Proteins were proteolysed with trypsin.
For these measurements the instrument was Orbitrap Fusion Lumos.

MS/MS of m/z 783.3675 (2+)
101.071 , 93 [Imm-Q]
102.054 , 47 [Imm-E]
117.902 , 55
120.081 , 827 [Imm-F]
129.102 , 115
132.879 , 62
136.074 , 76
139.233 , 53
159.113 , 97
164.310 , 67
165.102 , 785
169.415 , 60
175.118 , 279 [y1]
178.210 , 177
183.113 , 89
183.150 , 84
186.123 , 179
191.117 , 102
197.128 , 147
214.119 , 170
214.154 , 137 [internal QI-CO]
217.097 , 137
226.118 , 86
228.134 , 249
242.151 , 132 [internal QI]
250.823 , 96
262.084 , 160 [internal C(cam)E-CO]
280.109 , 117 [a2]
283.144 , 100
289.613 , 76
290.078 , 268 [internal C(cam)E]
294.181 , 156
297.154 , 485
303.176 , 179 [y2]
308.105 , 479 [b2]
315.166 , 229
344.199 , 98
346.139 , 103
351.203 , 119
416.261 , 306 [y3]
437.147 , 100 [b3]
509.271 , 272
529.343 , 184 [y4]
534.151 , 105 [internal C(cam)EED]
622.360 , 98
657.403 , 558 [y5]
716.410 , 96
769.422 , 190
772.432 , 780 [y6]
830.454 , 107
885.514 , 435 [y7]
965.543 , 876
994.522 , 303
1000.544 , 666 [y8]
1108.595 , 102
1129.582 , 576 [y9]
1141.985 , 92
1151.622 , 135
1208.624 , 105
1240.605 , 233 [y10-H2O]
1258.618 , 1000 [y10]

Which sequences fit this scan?
FC(cam)EEDIDQILQR
ID confidence: confident, 99%